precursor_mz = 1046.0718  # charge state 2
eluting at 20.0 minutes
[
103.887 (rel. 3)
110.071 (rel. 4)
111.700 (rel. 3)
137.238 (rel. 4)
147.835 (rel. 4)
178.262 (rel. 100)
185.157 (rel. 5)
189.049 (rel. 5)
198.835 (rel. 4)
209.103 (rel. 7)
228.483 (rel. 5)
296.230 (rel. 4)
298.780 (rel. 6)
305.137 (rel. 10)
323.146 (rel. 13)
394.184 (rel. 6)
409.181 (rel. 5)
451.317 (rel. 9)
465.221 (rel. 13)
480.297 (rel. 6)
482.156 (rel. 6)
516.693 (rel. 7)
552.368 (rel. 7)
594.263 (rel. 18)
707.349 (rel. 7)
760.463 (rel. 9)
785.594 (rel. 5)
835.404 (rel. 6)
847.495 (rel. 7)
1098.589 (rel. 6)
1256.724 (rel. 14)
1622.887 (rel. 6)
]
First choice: GQHAAEIQPLAQSHATK[+304.2071] (99%)
Calculated monoisotopic mass: 2090.1193 Da | Error: +4.6 ppm | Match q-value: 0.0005 | Residues whose order the peaks leave open: G1-H3, P9-Q12, H14-A15
What each peak is: 594.26 [b6] | 1256.72 [y9] | 323.15 [b3] | 465.22 [b5] | 305.14 [b3-18] | 760.46 [y4] | 451.32 [y1] | 209.10 [internal HA] | 552.37 [y2] | 847.50 [y5] | 707.35 [b7] | 835.40 [b8] | 394.18 [b4] | 409.18 [internal HAAE] | 110.07 [imm(H)]

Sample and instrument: The sample analysed here came from Mus musculus. Experimental condition: material: heart. Protease used: trypsin. Tandem mass spectra were obtained on Orbitrap Fusion Lumos by means of HCD fragmentation.